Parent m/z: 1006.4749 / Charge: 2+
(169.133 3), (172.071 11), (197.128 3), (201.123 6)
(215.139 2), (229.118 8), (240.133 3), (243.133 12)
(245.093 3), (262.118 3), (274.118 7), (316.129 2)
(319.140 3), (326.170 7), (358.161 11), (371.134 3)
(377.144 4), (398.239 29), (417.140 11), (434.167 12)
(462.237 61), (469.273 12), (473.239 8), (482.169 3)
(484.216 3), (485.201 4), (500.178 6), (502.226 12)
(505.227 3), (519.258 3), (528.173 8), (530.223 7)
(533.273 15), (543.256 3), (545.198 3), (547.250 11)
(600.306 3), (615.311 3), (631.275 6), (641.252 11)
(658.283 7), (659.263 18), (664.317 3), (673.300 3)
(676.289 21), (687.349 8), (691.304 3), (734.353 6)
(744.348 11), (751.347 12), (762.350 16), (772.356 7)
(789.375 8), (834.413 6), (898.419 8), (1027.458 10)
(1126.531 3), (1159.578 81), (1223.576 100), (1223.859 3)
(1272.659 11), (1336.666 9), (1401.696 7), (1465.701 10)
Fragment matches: 462.237 (y4), 533.273 (y5), 664.317 (y6), 751.347 (y7), 898.419 (y8), 1027.458 (y9), 1126.531 (y10), 1223.576 (y11), 1336.666 (y12), 1465.701 (y13), 172.071 (b2), 319.140 (b3), 434.167 (b4), 547.250 (b5), 676.289 (b6), 789.375 (b7), 201.123 (y2-NH3), 398.239 (y4-CH4SO), 469.273 (y5-CH4SO), 687.349 (y7-CH4SO), 834.413 (y8-CH4SO), 505.227 (y9-H2O++), 1159.578 (y11-CH4SO), 1272.659 (y12-CH4SO), 417.140 (b4-NH3), 530.223 (b5-NH3), 658.283 (b6-H2O), 659.263 (b6-NH3), 772.356 (b7-NH3), 519.258 (a5), 169.133 (internal-PV-CO), 197.128 (internal-PV), 215.139 (internal-LE-CO), 229.118 (internal-DL), 243.133 (internal-LE), 245.093 (internal-PM[Oxidation]), 262.118 (internal-NF), 316.129 (internal-APM[Oxidation]), 326.170 (internal-PVE), 358.161 (internal-DLE), 377.144 (internal-NFD), 473.239 (internal-PVEF)
Possible sequences:
1) GNFDLEIPVEFSMAPM[Oxidation]AK (very strong, 99%)
Mods: oxidation on M16; Precursor mass error: -3.9 ppm; Share of listed intensity explained: 82%; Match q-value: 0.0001; Neutral mass: 2010.935 Da; Residues the ladder does not order: G1-N2, P15-K18

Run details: The peptides come from proteins digested with trypsin. The measurements were made on Q Exactive Plus.